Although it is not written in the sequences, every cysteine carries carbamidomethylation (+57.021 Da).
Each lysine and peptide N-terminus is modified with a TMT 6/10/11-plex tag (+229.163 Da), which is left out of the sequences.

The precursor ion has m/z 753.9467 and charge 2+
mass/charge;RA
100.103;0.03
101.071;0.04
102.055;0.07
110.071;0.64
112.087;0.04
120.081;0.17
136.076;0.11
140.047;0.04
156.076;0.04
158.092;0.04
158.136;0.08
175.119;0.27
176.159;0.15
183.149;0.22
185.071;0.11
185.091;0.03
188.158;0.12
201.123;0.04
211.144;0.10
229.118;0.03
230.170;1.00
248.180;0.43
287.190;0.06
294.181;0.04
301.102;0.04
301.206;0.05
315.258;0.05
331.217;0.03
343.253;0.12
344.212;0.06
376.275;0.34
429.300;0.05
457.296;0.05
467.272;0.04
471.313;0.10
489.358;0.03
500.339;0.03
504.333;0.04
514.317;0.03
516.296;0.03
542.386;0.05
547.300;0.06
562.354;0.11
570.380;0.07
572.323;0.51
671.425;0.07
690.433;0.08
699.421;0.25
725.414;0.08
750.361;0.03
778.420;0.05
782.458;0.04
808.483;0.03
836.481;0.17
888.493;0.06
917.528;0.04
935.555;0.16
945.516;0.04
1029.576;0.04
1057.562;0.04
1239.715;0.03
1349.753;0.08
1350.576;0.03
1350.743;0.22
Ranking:
* GGLDPLYWK - 0.90
Mods: only the fixed ones; Molecular formula: C67[13C]8H113N13[15N]2O17; Theoretical neutral mass: 1505.8648 Da; Intensity explained: 36%; Observed mass: 1505.879 Da; Stretches of unproven order: P5-L6
Annotation: [(376.275, "y1"), (562.354, "y2"), (725.414, "y3"), (935.555, "y5"), (287.190, "b1"), (344.212, "b2"), (457.296, "b3"), (572.323, "b4"), (782.458, "b6"), (945.516, "b7"), (429.300, "a3"), (917.528, "a7"), (136.076, "Y immonium"), (230.170, "whole tag")]

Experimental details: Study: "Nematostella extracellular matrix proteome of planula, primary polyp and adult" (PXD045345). The sample was sourced from Nematostella vectensis. Recorded for this sample: material: decellularized mesoglea (extracellular matrix). Proteolysis: trypsin. Spectra were acquired on Q Exactive.